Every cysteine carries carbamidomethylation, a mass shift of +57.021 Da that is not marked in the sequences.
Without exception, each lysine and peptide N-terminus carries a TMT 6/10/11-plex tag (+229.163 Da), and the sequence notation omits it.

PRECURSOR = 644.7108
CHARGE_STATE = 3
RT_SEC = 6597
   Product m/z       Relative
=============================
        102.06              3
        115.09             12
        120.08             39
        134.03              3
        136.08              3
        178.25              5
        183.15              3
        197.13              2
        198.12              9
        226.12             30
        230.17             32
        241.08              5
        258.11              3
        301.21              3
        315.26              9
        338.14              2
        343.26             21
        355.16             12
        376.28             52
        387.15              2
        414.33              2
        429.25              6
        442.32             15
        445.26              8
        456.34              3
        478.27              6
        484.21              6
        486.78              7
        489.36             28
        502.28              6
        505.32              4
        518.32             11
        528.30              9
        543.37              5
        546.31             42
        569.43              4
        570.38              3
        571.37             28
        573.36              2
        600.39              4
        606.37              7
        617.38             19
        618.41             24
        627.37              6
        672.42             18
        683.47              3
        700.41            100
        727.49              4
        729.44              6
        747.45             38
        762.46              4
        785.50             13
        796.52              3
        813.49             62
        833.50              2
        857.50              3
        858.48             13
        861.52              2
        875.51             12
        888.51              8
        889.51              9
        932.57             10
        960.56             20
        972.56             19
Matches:
1. IVEELFPQEEIK (confidence 0.99)
PTMs: only the fixed ones; Elemental formula: C84[13C]8H148N16[15N]2O26; Calculated mass: 1931.1021 Da; Error: +4.4 ppm; Intensity explained: 77%; Cleavages seen: 11 of 11; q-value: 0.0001; From protein: Phosphoribulokinase/uridine kinase (Dhaf_3054, B8G016); Protein's organism: Desulfitobacterium hafniense; Precursor neutral mass: 1931.111 Da
Fragment annotation: 700.41 -> b(4), 813.49 -> b(5), 376.28 -> y(1), 120.08 -> Imm-F, 747.45 -> y(4), 230.17 -> tag ion, 226.12 -> int PQ, 571.37 -> b(3), 489.36 -> y(2), 618.41 -> y(3), 343.26 -> b(1), 960.56 -> b(6), 972.56 -> y(6), 672.42 -> a(4), 442.32 -> b(2), 858.48 -> y(5)-NH3, 785.50 -> a(5), 875.51 -> y(5), 355.16 -> int PQE, 932.57 -> a(6), 315.26 -> a(1), 198.12 -> int PQ-CO, 486.78 -> y(6)++, 484.21 -> int PQEE, 429.25 -> y(5)-H2O++, 478.27 -> y(6)-NH3++, 729.44 -> y(4)-H2O, 543.37 -> a(3), 600.39 -> y(3)-H2O, 258.11 -> int QE, 102.06 -> Imm-E, 857.50 -> y(5)-H2O, 387.15 -> int QEE, 414.33 -> a(2)

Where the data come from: Species: Desulfitobacterium hafniense DCB-2. Proteolysis: trypsin. For these measurements the instrument was Orbitrap Fusion Lumos and fragmentation was done by HCD.